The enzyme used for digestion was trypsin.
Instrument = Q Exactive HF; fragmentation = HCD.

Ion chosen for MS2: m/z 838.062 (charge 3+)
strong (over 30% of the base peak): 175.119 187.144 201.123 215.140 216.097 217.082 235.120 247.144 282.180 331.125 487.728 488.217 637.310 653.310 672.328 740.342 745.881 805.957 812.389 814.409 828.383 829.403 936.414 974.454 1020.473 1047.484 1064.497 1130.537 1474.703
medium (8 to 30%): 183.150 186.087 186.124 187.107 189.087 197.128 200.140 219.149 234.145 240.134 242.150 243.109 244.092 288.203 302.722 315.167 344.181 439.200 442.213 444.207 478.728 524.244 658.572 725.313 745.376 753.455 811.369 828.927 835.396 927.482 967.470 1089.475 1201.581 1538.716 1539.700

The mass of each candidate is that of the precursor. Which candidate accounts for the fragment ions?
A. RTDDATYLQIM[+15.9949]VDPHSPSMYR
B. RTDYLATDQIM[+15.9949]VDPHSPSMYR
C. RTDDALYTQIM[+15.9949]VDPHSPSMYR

Best fit: C

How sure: confident, 99%
Explained peaks: y1 +R at 175.119, y5 at 653.310, y6 +S at 740.342, y7^2 +H at 439.200, y8 +P at 974.454, y8^2 at 487.728, y9 +D at 1089.475, b4 at 488.217, b6 +AL at 672.328, b7 +Y at 835.396, b9 +TQ at 1064.497, b13 at 1538.716, y8-18^2 at 478.728, b9-17 at 1047.484, b9-17^2 at 524.244